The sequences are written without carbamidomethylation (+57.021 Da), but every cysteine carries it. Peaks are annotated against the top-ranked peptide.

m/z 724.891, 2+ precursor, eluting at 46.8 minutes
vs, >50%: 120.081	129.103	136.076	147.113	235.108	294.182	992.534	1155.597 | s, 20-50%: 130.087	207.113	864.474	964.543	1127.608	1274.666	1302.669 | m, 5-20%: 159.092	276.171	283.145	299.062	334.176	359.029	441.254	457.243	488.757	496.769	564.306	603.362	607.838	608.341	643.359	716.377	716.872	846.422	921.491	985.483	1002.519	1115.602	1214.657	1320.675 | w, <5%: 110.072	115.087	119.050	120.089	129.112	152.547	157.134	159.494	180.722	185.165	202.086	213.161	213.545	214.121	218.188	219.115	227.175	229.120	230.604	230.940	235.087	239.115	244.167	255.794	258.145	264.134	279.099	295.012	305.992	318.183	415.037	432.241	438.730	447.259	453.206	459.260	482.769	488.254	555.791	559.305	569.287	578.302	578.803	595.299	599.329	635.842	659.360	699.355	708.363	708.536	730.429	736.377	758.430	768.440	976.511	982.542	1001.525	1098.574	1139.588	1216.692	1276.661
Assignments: 147.113 -> y1 +K; 294.182 -> y2 +F; 457.243 -> y3 +Y; 846.422 -> y6 +FNQ; 1002.519 -> y7 +R; 1115.602 -> y8 +I; 607.838 -> y9(2+) +V; 643.359 -> y10(2+) +A; 235.108 -> b2 +YA; 334.176 -> b3 +V; 447.259 -> b4 +I; 603.362 -> b5 +R; 864.474 -> b7 +FN; 992.534 -> b8 +Q; 496.769 -> b8(2+); 1155.597 -> b9 +Y; 578.302 -> b9(2+); 1302.669 -> b10 +F; 129.103 -> y1-H2O; 130.087 -> y1-NH3; 276.171 -> y2-H2O; 985.483 -> y7-NH3; 1098.574 -> y8-NH3; 599.329 -> y9-NH3(2+); 488.254 -> b8-NH3(2+); 207.113 -> a2; 964.543 -> a8; 1127.608 -> a9; 1274.666 -> a10; 716.377 -> p-NH3(2+); 185.165 -> int(VI-CO); 213.161 -> int(VI); 120.081 -> immonium F; 136.076 -> immonium Y; 578.803 -> b9(2+) M+1; 608.341 -> y9(2+) M+1; 716.872 -> p-NH3(2+) M+1
Peptide matches:
* YAVIRFNQYFK	firm, 99%
Formula: C71H101N17O16 | Explained intensity: 80% | Bonds covered: 9 of 10 | Protein match: Ethanolamine kinase 2 (ETNK2, Q9NVF9) | Position in protein: 364-374 | Neutral mass: 1447.767 Da | Residues whose order the peaks leave open: F6-N7

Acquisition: Taxonomy: Homo sapiens. The protein sample was treated with trypsin for digestion. The data were collected using HCD fragmentation.